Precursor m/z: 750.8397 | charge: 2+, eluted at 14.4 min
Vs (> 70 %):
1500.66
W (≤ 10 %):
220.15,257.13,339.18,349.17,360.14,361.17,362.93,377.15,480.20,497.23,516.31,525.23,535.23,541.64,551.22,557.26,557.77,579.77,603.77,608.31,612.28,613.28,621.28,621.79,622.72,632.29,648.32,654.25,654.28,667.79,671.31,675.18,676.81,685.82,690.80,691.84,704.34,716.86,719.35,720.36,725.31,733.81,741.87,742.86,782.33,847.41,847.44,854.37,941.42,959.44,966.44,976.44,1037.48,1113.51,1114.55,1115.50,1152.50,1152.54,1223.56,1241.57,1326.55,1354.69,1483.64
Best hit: MQQHEQALADC[Propionamide]R
Confidence: near certain, 99%
Modifications: propionamide on C11 | Molecular formula: C59H97N21O21S2 | Calculated mass: 1499.6609 Da | Share of listed intensity explained: 69% | Bond coverage: 10 of 11 | Organism: Homo sapiens | Observed mass: 1499.665 Da
Marked peaks:
mz,ion
349.17,y2
497.23,a4
525.23,b4
535.23,y4
557.26,y9(2+)
612.28,y10-H2O(2+)
621.28,y10(2+)
648.32,y5
654.28,b5
676.81,y11-NH3(2+)
719.35,y6
782.33,b6
847.41,y7
959.44,y8-NH3
966.44,b8
976.44,y8
1037.48,b9
1113.51,y9
1152.50,b10
1223.56,y10-H2O
1241.57,y10
1326.55,b11
1500.66,prec

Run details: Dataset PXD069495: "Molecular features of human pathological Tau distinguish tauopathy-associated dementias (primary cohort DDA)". The specimen is from Homo sapiens. Cortex homogenised, sarkosyl-insoluble fraction isolated by ultracentrifugation, FASP trypsin digestion with acrylamide alkylation, C18 desalting; nanoElute C18 90 min gradient on timsTOF Pro in DDA-PASEF mode. Recorded for this sample: material: cerebral cortex; clinical group: chronic traumatic encephalopathy; extract: sarkosyl-insoluble fraction. The peptides result from digestion with trypsin. MS used: timsTOF Pro.